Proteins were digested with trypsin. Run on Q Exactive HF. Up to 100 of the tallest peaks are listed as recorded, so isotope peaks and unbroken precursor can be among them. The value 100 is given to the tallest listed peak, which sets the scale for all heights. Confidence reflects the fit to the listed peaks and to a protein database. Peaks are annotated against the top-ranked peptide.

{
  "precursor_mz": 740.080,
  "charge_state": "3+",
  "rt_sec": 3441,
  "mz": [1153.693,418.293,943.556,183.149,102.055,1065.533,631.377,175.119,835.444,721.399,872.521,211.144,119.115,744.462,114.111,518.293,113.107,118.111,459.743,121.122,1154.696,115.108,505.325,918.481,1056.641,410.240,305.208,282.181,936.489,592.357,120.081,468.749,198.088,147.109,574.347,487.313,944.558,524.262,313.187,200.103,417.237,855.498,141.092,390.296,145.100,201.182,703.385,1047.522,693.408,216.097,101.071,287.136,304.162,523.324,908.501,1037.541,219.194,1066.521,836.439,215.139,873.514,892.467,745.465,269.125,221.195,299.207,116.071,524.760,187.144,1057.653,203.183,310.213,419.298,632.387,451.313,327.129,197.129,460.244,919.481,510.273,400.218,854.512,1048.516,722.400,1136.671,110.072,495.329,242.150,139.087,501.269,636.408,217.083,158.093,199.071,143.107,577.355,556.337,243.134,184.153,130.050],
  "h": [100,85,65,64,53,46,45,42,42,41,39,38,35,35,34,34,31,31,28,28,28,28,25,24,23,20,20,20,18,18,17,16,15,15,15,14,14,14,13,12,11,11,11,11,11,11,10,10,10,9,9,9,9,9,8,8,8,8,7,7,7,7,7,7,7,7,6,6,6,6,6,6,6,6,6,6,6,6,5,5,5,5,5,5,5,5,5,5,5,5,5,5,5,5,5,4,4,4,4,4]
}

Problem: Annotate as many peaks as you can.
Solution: y1 +R at 175.12, y2 +E at 304.16, y4 +TL at 518.29, y5 +L at 631.38, y6 +L at 744.46, y7 +Q at 872.52, y8 +A at 943.56, y9 +L at 1056.64, y10 +P at 1153.69, y10++ at 577.36, b1 +[iTRAQ8plex]-I at 418.29, b2 +S at 505.33, b3 +S at 592.36, b4 +E at 721.40, b5 +N at 835.44, b6 +T at 936.49, b7 +E at 1065.53, y1-NH3 at 158.09, y2-NH3 at 287.14, y3-NH3 at 400.22, y4-NH3 at 501.27, y7-H2O at 854.51, y7-NH3 at 855.50, y10-NH3 at 1136.67, y16-NH3++ at 892.47, b2-H2O at 487.31, b3-H2O at 574.35, b4-H2O at 703.39, b6-H2O at 918.48, b7-H2O at 1047.52, a1 at 390.30, a4 at 693.41, a6 at 908.50, a7 at 1037.54, int(PL-CO) at 183.15, int(LT-CO) at 187.14, int(LT-H2O) at 197.13, int(NT-H2O) at 198.09, int(SE-H2O) at 199.07, int(AQ) at 200.10, int(PL) at 211.14, int(LT) at 215.14, int(NT) at 216.10, int(SE) at 217.08, int(QL) at 242.15, int(LE) at 243.13, int(PLA) at 282.18, int(LAQ) at 313.19, int(PLAQ) at 410.24, int(PLAQL) at 523.32, int(PLAQLL) at 636.41, imm Q at 101.07, imm E at 102.06, reporter ion at 113.11, reporter ion at 114.11, reporter ion at 115.11, reporter ion at 118.11, reporter ion at 119.12, reporter ion at 121.12, int(PL-CO) isotope at 184.15, b1 isotope at 419.30, b4 isotope at 722.40, y6 isotope at 745.47, b6-H2O isotope at 919.48, y8 isotope at 944.56, b7-H2O isotope at 1048.52, y9 isotope at 1057.65, y10 isotope at 1154.70

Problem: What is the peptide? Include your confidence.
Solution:
1. [iTRAQ8plex]-ISSENTEPLAQLLTLER [99%]

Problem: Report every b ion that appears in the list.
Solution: b1, b2, b3, b4, b5, b6 and b7.

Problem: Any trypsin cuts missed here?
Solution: No, none.

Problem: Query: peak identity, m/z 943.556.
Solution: m/z 943.556 = y8; the last 8 residues (AQLLTLER), charge 1+.